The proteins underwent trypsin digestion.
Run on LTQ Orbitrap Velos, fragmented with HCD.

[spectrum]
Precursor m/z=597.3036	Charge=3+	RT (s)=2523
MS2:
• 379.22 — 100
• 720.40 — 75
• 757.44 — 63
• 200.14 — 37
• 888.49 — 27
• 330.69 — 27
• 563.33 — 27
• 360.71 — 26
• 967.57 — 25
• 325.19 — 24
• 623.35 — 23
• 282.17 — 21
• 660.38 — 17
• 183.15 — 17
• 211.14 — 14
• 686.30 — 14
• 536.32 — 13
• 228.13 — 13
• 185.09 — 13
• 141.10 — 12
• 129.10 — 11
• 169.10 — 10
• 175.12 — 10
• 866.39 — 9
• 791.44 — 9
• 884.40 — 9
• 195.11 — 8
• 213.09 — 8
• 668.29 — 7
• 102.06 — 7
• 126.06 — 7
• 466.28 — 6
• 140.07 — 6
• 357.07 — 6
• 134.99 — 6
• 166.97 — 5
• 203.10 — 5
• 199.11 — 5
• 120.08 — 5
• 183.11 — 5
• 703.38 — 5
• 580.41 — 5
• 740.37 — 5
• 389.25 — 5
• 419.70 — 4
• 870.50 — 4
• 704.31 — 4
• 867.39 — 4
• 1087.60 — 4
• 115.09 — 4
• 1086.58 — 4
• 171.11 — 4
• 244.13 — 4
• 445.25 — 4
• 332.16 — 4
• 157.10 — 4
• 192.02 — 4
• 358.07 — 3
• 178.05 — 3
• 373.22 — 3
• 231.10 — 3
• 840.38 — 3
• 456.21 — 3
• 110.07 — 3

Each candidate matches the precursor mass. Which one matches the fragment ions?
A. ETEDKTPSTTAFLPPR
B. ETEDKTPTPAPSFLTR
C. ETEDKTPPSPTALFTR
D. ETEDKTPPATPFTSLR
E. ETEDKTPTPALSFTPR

The answer is B.

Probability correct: 0.99
Ions assigned: 720.40 y6; 888.49 y8; 360.71 y6++; 623.35 y5; 686.30 b6-H2O; 536.32 y4; 175.12 y1; 791.44 y7; 884.40 b8-H2O; 213.09 b2-H2O; 102.06 a1; 203.10 a2; 120.08 F immonium; 703.38 y6-NH3; 389.25 y3; 704.31 b6; 1087.60 y10 isotope; 1086.58 y10; 445.25 internal-PSFL; 332.16 internal-PSF; 231.10 b2